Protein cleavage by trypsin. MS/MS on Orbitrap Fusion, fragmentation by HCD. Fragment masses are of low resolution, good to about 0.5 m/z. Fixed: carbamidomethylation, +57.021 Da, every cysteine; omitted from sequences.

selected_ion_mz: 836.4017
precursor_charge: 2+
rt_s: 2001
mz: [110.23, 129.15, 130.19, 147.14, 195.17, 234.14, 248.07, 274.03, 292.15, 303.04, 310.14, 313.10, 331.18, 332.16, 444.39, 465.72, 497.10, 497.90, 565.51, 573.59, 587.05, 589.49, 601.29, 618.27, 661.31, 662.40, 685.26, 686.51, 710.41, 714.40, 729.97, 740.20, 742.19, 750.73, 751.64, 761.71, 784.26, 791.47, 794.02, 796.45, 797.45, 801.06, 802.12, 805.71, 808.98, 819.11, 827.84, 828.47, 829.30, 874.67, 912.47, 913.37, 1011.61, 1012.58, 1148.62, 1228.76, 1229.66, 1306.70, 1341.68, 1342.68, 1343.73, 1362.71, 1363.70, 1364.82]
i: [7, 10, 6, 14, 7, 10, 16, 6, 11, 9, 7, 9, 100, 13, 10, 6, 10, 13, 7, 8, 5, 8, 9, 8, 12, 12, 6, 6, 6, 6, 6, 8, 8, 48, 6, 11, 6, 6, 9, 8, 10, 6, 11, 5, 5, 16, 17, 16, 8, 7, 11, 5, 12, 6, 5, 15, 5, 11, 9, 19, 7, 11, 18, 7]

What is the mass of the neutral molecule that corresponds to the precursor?
1670.789 Da, the result of (m/z minus 1.00728) times 2.

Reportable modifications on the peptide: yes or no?
Modifications to report: none.

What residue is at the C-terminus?
Lysine, written K.

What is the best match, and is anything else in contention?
{"ATHGGTCLNVGCIPSK": "high"}

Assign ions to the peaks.
110.23 imm(H), 129.15 y1-H2O, 147.14 y1, 234.14 y2, 292.15 b3-H2O, 310.14 b3, 313.10 y3-H2O, 331.18 y3, 444.39 y4, 565.51 y10-H2O^2, 661.31 y6, 685.26 b7, 750.73 y14^2, 801.06 y15^2, 874.67 y8, 912.47 b9, 913.37 b9 M+1, 1011.61 b10, 1012.58 b10 M+1, 1228.76 b12, 1229.66 b12 M+1, 1341.68 b13, 1362.71 y13